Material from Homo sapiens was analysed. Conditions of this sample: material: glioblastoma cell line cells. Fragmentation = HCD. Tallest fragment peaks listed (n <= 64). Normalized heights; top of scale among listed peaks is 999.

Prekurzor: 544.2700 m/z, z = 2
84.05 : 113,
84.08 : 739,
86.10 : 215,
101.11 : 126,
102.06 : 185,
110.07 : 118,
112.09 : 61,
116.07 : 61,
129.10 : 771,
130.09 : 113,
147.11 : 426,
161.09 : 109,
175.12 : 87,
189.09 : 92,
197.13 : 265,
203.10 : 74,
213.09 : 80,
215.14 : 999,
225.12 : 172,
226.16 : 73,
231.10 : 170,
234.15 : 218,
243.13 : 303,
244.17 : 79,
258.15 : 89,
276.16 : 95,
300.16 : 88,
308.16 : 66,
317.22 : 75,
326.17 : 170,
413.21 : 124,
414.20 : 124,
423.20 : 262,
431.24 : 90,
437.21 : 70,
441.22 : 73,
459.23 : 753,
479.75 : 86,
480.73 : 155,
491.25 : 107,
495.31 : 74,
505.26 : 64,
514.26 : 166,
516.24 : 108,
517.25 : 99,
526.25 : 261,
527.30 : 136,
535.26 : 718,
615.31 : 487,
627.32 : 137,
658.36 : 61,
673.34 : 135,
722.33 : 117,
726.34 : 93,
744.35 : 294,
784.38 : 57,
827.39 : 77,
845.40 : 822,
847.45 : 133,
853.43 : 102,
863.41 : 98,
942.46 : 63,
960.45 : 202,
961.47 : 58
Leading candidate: ELTETTHEK
Confidence: 0.99
Mods: none; Chemical formula: C45H74N12O19; Theoretical neutral mass: 1086.5193 Da; Error: +5.6 ppm; Cleavages seen: 8 of 8; Source protein: Protein bicaudal D homolog 1 (BICD1, Q96G01); Organism: Homo sapiens; Residues whose order the peaks leave open: none
Annotated peaks:
84.05 : 113 [imm(E-H2O)],
84.08 : 739 [imm(K-NH3)],
86.10 : 215 [imm(L/I)],
101.11 : 126 [imm(K)],
102.06 : 185 [a1],
110.07 : 118 [imm(H)],
112.09 : 61 [?],
116.07 : 61 [?],
129.10 : 771 [y1-H2O],
130.09 : 113 [y1-NH3],
147.11 : 426 [y1],
161.09 : 109 [?],
175.12 : 87 [?],
189.09 : 92 [?],
197.13 : 265 [?],
203.10 : 74 [int(TT)],
213.09 : 80 [int(TE-H2O)],
215.14 : 999 [a2],
225.12 : 172 [b2-H2O],
226.16 : 73 [?],
231.10 : 170 [int(TE)],
234.15 : 218 [?],
243.13 : 303 [b2],
244.17 : 79 [?],
258.15 : 89 [y2-H2O],
276.16 : 95 [y2],
300.16 : 88 [?],
308.16 : 66 [y5^2+],
317.22 : 75 [?],
326.17 : 170 [b3-H2O],
413.21 : 124 [y3],
414.20 : 124 [y7-H2O^2+],
423.20 : 262 [y7^2+],
431.24 : 90 [?],
437.21 : 70 [?],
441.22 : 73 [?],
459.23 : 753 [?],
479.75 : 86 [y8^2+],
480.73 : 155 [?],
491.25 : 107 [?],
495.31 : 74 [?],
505.26 : 64 [?],
514.26 : 166 [y4],
516.24 : 108 [?],
517.25 : 99 [?],
526.25 : 261 [?],
527.30 : 136 [?],
535.26 : 718 [precursor-H2O^2+],
615.31 : 487 [y5],
627.32 : 137 [?],
658.36 : 61 [?],
673.34 : 135 [?],
722.33 : 117 [?],
726.34 : 93 [y6-H2O],
744.35 : 294 [y6],
784.38 : 57 [?],
827.39 : 77 [y7-H2O],
845.40 : 822 [y7],
847.45 : 133 [?],
853.43 : 102 [?],
863.41 : 98 [?],
942.46 : 63 [?],
960.45 : 202 [?],
961.47 : 58 [?]